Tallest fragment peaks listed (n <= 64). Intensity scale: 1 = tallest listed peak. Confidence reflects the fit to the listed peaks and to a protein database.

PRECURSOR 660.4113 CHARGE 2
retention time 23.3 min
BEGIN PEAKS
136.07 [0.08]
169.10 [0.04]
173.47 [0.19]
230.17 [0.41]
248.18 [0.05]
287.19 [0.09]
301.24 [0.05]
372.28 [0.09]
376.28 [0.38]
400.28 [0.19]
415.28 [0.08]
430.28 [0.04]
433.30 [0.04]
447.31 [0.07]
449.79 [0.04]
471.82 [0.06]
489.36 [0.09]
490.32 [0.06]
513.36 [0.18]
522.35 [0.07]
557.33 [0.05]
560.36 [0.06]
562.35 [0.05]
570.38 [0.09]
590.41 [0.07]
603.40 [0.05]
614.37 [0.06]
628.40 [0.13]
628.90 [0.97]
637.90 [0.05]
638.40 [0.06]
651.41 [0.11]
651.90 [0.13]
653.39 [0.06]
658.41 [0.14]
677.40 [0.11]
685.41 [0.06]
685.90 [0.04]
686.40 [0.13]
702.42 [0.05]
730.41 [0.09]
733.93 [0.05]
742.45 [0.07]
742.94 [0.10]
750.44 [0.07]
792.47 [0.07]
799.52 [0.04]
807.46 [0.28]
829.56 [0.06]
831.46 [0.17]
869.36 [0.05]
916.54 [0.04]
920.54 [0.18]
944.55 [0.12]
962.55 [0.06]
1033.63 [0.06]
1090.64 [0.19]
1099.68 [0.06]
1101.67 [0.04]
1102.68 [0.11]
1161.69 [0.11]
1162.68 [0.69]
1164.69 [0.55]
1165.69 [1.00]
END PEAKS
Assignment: (tmt)-GLLGC(cam)TIK(tmt)
Assignment confidence: high
Not ruled out: nothing close
PTMs: a TMT 6/10/11-plex tag on the N-terminus, carbamidomethylation on C5 and a TMT 6/10/11-plex tag on K8
Formula: C53[13C]8H108N12[15N]2O15S
Monoisotopic mass: 1318.8048 Da
Precursor mass error: +2.4 ppm
Explained intensity: 32%
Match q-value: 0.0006
Protein match: Ribulose bisphosphate carboxylase large chain (rbcL, P00877)
Protein positions: 168-175
Protein's organism: Chlamydomonas reinhardtii
Peak labels:
- 376.28: y1
- 489.36: y2
- 590.41: y3
- 750.44: y4
- 807.46: y5
- 920.54: y6
- 1033.63: y7
- 287.19: b1
- 400.28: b2
- 513.36: b3
- 570.38: b4
- 730.41: b5
- 831.46: b6
- 944.55: b7
- 372.28: a2
- 702.42: a5
- 651.41: precursor-H2O++
- 651.90: precursor-NH3++
- 230.17: tag ion

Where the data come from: The specimen is from Chlamydomonas reinhardtii. Proteins were cut into peptides with trypsin. Tandem mass spectra were obtained on Orbitrap Fusion by means of HCD fragmentation.